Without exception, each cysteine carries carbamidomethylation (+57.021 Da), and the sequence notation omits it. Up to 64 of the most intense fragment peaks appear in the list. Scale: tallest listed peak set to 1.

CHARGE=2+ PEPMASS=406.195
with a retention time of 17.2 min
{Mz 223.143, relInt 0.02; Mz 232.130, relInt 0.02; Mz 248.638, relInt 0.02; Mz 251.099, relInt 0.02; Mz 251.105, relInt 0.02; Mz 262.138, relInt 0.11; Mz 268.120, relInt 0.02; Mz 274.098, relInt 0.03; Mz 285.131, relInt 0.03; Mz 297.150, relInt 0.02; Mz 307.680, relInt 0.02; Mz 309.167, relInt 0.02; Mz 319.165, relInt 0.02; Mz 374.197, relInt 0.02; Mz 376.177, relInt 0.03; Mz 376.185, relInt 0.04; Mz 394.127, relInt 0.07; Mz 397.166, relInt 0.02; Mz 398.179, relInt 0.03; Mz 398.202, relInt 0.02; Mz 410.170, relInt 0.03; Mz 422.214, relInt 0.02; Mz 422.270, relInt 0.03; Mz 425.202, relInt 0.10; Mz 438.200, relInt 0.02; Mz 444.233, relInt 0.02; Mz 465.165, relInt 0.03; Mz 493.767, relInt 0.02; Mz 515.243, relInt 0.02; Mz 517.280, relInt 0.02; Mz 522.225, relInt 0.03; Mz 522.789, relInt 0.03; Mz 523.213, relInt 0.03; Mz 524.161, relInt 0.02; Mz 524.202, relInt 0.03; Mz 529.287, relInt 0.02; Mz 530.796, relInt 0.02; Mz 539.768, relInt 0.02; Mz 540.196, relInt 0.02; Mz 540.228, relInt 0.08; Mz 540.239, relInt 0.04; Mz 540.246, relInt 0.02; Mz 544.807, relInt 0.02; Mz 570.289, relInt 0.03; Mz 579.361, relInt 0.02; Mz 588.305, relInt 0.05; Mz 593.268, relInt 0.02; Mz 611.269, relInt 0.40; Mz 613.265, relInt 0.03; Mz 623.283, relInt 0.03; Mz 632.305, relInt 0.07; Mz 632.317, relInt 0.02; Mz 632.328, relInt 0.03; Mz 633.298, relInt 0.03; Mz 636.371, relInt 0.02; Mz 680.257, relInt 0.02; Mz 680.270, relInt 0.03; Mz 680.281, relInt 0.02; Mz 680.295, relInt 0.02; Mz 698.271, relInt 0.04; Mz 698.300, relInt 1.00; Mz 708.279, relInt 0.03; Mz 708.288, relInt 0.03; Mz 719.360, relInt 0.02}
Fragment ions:
y2 +DK: 262.138
y3 +Y: 425.202
y4 +D: 540.228
y5 +A: 611.269
y6 +S: 698.300
y4-H2O: 522.225
y4-NH3: 523.213
y6-H2O: 680.295
Assignment: ISADYDK, probability 0.98
Chemical formula: C35H54N8O14 | Explained intensity: 54% | Bond coverage: 5 of 6 | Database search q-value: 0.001 | Taxon: Candidatus Lokiarchaeum | Residues whose order the peaks leave open: D6-K7

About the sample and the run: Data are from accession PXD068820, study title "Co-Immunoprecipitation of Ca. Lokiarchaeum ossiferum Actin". The sample was obtained from Candidatus Lokiarchaeum ossiferum. Sample details: material: formaldehyde-crosslinked cell lysate; treatment: IgG beads (control); extract: immunoprecipitation, on-bead digest. The digest was prepared with trypsin. Instrument = timsTOF HT.